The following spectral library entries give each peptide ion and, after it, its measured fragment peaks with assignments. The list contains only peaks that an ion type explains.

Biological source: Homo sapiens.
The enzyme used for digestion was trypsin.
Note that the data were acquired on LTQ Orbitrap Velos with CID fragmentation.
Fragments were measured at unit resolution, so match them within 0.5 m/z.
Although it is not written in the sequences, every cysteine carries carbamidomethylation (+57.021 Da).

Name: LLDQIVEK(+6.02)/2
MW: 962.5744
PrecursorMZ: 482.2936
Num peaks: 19
199.25 17 a2
227.28 16 b2
282.36 4 y2
342.39 3 b3
381.46 5 y3
470.26 5 b4
473.63 16 prec-H2O^2
494.44 3 y4
583.41 4 b5
604.63 4 y5-H2O
605.55 1 y5-H2O isotope
622.53 6 y5
623.54 1 y5 isotope
682.58 4 b6
737.55 100 y6
738.52 9 y6 isotope
811.52 6 b7
850.61 8 y7
851.68 2 y7 isotope
Assignment confidence: very strong, 99%

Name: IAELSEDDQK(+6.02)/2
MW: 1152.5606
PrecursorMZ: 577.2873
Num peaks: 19
185.12 10 b2
264.27 6 y2-NH3
314.32 19 b3
396.37 40 y3
399.39 5 a4
409.42 5 b4-H2O
427.42 13 b4
511.31 8 y4
514.38 6 b5
568.62 100 prec-H2O^2
640.42 14 y5
727.45 46 y6
728.56 11 y6 isotope
840.57 29 y7
841.57 6 y7 isotope
873.53 11 b8
969.62 32 y8
970.56 13 y8 isotope
1001.57 6 b9
Assignment confidence: very strong, 99%

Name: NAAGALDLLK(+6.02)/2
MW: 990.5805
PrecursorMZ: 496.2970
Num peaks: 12
186.15 26 b2
257.27 21 b3
314.34 6 b4
368.45 9 y7^2
385.26 13 b5
439.53 6 y9^2
487.56 89 prec-H2O^2
607.53 20 y5
678.58 16 y6
735.62 100 y7
806.66 96 y8
839.60 8 b9
Assignment confidence: very strong, 99%

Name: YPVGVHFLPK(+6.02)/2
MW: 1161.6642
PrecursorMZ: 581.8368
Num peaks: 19
232.31 8 y2-H2O
250.32 11 y2
261.30 6 b2
451.90 12 y8^2
500.54 40 y9^2
510.49 6 y4
516.47 6 b5
573.06 100 prec-H2O^2
647.59 11 y5
653.51 6 b6
746.74 6 y6
800.59 7 b7
803.68 27 y7
804.64 6 y7 isotope
902.73 19 y8
903.69 8 y8 isotope
913.68 34 b8
914.64 10 b8 isotope
1010.71 7 b9
Assignment confidence: very strong, 99%

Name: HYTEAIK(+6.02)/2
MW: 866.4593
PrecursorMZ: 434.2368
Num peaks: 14
135.21 5 y1-H2O
153.23 8 y1
301.36 17 b2
337.48 10 y3
425.54 100 prec-H2O^2
531.34 7 b4
550.44 8 y5-NH3
567.46 29 y5
602.39 14 b5
697.52 7 b6-H2O
715.47 23 b6
716.46 5 b6 isotope
730.56 28 y6
731.54 6 y6 isotope
Assignment confidence: very strong, 99%